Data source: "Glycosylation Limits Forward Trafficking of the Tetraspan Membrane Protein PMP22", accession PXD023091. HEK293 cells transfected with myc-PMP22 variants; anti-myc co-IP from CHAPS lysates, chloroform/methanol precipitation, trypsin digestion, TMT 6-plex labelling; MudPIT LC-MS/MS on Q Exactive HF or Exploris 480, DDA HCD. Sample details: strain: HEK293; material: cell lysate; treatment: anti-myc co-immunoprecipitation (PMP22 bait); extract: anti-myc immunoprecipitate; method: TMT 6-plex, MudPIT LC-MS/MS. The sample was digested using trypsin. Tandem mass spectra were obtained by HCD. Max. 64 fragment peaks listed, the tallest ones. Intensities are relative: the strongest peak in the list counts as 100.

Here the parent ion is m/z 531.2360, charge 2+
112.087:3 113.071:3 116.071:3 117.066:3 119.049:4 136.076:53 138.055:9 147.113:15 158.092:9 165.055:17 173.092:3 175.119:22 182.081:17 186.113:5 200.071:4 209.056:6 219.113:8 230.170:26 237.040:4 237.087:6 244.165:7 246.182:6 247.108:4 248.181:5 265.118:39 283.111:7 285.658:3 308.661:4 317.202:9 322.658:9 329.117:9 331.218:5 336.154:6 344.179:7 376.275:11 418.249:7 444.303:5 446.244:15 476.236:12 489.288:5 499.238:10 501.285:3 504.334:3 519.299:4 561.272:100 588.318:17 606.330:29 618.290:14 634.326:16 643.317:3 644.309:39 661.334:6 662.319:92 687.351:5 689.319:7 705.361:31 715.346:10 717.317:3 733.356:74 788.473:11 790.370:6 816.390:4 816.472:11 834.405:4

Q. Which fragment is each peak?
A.
182.081 → y1
329.117 → y2
317.202 → b1
446.244 → b2
561.272 → b3
662.319 → b4
733.356 → b5
265.118 → y2-CH4SO
336.154 → y3-CH4SO
644.309 → b4-H2O
715.346 → b5-H2O
816.390 → b6-CH4SO
418.249 → a2
634.326 → a4
705.361 → a5
499.238 → parent-CH4SO^2
173.092 → int(TA)
136.076 → Y immonium
230.170 → intact tag

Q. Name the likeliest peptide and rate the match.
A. [TMT6plex]-SEDTAM[Oxidation]Y
Certainty: secure

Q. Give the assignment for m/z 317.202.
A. Assignment for m/z 317.202: b1, i.e. the first residue (S), charge 1+.

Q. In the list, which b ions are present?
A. b1, b2, b3, b4 and b5.

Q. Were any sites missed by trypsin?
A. No.